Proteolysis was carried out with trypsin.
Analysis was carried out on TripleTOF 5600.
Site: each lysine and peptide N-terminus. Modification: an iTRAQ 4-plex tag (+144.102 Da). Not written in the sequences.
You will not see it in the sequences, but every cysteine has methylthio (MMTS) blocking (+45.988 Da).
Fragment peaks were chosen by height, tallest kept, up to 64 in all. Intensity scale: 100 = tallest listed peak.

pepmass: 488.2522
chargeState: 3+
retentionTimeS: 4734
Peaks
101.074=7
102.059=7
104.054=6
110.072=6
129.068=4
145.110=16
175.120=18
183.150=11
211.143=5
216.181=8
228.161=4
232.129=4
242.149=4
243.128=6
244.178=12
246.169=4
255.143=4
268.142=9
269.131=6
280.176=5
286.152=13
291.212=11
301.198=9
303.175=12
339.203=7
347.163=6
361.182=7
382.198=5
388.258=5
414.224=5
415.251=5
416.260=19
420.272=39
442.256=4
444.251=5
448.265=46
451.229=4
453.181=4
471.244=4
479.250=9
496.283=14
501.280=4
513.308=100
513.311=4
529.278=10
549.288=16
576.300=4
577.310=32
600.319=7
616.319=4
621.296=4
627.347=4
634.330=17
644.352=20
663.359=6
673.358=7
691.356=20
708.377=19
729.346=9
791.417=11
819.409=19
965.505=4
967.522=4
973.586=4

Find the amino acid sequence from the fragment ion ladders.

Neutral precursor mass: 1461.735 Da, from m/z 488.2522 at charge 3+.

The y ions, taken from the C-terminus, build up from water plus a proton (19.018):
y1 175.120: +156.102 = R
y2 303.175: +128.055 = Q
y3 416.260: +113.085 = L/I
y4 513.311: +97.051 = P
y5 644.352: +131.041 = M
Taking the last y ion from MH+ leaves 818.39 = a gap (residues unknown)

b ladder from the N-terminus, baseline proton = 1.007:
b1 244.178: +243.171 = V with the terminal +144.10
b2 301.198: +57.020 = G
b3 448.265: +147.067 = F
b4 577.310: +129.045 = E
b5 634.330: +57.020 = G
b6 691.356: +57.026 = G
b7 819.409: +128.053 = Q

Record: peptide VGFEGGQMPLQR, matched; mass 1461.752 Da, calculated. The ladders do not distinguish L from I.

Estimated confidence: near certain, 99%
Interpreted peaks: 175.120 is y(1); 303.175 is y(2); 416.260 is y(3); 513.311 is y(4); 644.352 is y(5); 244.178 is b(1); 301.198 is b(2); 448.265 is b(3); 577.310 is b(4); 634.330 is b(5); 691.356 is b(6); 819.409 is b(7); 286.152 is y(2)-17; 496.283 is y(4)-17; 616.319 is b(5)-18; 216.181 is a(1); 420.272 is a(3); 663.359 is a(6); 791.417 is a(7); 183.150 is int PL-28; 211.143 is int PL; 242.149 is int LQ; 339.203 is int PLQ; 104.054 is Imm-M; 145.110 is cleaved tag